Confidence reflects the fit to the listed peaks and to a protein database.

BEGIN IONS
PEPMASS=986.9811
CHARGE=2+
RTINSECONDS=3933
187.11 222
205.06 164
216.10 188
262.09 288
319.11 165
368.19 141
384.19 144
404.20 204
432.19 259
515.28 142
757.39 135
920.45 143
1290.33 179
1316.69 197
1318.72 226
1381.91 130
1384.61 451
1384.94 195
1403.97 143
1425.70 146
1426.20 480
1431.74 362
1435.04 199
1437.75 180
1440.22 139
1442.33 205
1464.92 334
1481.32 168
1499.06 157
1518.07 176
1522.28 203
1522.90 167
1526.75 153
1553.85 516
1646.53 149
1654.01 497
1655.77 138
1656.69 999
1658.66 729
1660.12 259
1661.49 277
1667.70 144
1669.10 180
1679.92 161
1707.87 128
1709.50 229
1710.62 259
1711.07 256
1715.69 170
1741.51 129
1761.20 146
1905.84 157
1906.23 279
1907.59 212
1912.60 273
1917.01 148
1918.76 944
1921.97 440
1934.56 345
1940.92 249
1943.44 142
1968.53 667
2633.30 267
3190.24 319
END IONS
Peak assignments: 187.11 b2, 384.19 b4-H2O, 920.45 b8, 515.28 b5, 757.39 b7
Candidate sequences: {"SVSQLNQYAGFDTLGGM(+15.99)GL-(-0.98)": 0.60}

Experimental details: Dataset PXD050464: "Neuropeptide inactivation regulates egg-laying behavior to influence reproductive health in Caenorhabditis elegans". Sample from Caenorhabditis elegans. Peptides analyzed as is, no protease digest. Source instrument: Q Exactive.